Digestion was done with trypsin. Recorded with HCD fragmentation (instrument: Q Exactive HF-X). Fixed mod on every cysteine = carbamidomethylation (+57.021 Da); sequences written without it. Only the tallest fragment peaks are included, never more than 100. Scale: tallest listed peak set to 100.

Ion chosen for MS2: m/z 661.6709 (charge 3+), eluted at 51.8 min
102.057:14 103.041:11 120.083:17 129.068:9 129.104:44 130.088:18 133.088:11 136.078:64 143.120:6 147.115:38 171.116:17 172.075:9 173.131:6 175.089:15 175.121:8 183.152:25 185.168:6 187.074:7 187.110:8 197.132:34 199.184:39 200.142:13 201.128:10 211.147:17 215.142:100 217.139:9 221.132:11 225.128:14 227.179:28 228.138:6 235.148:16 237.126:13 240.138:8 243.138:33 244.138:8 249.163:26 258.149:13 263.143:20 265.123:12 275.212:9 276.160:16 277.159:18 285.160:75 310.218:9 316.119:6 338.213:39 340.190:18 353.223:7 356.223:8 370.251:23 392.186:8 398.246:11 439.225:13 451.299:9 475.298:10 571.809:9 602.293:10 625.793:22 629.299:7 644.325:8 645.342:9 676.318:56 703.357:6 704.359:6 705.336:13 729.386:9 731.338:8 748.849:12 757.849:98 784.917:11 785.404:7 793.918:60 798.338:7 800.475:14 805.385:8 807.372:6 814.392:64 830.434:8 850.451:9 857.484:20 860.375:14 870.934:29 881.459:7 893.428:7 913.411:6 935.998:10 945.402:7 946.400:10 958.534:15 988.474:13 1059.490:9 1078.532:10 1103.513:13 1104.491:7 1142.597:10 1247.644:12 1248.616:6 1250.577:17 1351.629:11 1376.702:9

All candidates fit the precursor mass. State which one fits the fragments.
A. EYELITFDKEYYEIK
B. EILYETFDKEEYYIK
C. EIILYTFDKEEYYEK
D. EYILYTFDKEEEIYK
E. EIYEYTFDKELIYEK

(C)
Looking at matched b and y ions, we get 1 for A, 5 for B, 16 for C, 1 for D and 5 for E.

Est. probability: 0.99
Identified fragments:
- 147.115: y(1)
- 276.160: y(2)
- 439.225: y(3)
- 602.293: y(4)
- 731.338: y(5)
- 860.375: y(6)
- 988.474: y(7)
- 1103.513: y(8)
- 1250.577: y(9)
- 625.793: y(9)(2+)
- 1351.629: y(10)
- 676.318: y(10)(2+)
- 757.849: y(11)(2+)
- 814.392: y(12)(2+)
- 870.934: y(13)(2+)
- 243.138: b(2)
- 356.223: b(3)
- 129.104: y(1)-18
- 130.088: y(1)-17
- 258.149: y(2)-18
- 748.849: y(11)-18(2+)
- 805.385: y(12)-18(2+)
- 225.128: b(2)-18
- 338.213: b(3)-18
- 451.299: b(4)-18
- 102.057: a(1)
- 215.142: a(2)
- 199.184: internal-II-28
- 227.179: internal-II
- 237.126: internal-YT-28
- 249.163: internal-LY-28
- 265.123: internal-YT
- 277.159: internal-LY
- 120.083: imm. F
- 136.078: imm. Y